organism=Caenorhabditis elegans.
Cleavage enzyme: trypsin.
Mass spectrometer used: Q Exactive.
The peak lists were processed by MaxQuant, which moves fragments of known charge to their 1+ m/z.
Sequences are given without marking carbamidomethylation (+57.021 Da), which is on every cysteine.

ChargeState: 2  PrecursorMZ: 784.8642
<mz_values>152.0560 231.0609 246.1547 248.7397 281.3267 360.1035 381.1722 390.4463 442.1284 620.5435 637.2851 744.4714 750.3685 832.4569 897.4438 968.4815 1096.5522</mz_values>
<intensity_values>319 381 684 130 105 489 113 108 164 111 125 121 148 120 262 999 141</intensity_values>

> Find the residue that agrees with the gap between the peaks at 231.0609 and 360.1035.
The interval measures 129.0426 and matches glutamate (E), residue mass 129.0426.

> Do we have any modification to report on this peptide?
No, there is none to report.

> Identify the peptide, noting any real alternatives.
DDELQAFLFEDAR
P(correct): 99%
Could also be: none in contention

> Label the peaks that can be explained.
231.0609 b2, 246.1547 y2, 360.1035 b3, 637.2851 y5, 750.3685 y6, 897.4438 y7, 968.4815 y8, 1096.5522 y9

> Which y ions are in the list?
y2, y5, y6, y7, y8 and y9.

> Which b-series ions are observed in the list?
b2 and b3.

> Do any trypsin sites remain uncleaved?
No missed cleavages.